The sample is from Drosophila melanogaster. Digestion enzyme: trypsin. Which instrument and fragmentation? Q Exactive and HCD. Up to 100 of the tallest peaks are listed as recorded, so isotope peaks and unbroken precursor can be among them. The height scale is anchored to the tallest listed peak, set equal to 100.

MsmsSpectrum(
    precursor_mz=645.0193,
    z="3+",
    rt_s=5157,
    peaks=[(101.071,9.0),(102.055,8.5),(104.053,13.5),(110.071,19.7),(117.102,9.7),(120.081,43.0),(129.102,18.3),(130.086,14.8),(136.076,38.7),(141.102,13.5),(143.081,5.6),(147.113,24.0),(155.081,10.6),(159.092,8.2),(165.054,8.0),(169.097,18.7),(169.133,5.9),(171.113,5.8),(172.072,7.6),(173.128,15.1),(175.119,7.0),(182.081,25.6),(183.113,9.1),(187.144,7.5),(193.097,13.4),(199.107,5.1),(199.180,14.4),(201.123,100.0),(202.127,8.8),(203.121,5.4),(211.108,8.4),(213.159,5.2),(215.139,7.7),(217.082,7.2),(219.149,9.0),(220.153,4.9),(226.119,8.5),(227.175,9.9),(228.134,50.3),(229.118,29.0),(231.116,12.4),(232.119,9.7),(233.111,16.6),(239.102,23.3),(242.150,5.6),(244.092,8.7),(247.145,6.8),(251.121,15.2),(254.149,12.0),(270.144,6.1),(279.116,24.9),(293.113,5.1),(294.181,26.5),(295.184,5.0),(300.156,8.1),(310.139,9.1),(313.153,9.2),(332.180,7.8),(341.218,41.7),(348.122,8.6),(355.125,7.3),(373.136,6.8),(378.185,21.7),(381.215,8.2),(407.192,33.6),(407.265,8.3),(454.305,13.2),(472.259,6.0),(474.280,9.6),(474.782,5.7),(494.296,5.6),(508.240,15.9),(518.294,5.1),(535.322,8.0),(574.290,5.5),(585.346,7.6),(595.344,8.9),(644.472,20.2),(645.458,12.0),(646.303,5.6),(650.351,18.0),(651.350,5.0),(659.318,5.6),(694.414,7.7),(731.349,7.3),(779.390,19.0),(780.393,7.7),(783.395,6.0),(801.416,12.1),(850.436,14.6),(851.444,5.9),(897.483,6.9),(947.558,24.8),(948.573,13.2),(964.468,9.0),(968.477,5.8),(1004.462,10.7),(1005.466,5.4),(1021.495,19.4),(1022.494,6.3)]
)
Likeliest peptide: DLASLYHSVPGVVTLSFK
Conf.: firm, 99%
Modified residues: none; Theoretical neutral mass: 1932.0357 Da; Precursor error: +0.2 ppm; Protein match: DREF transcription factor (Dref, O96083); Position in protein: 660-677; Order taken from the database: D1-L2, S4-V9, P10-V12
Annotation:
  147.113 y1
  294.181 y2
  381.215 y3
  494.296 y4
  595.344 y5
  694.414 y6
  947.558 y9
  474.280 y9++
  229.118 b2
  300.156 b3
  129.102 y1-H2O
  130.086 y1-NH3
  211.108 b2-H2O
  968.477 b9-H2O
  201.123 a2
  254.149 int VPG
  110.071 imm H
  120.081 imm F
  136.076 imm Y
  202.127 a2 M+1
  295.184 y2 M+1
  474.782 y9++ M+1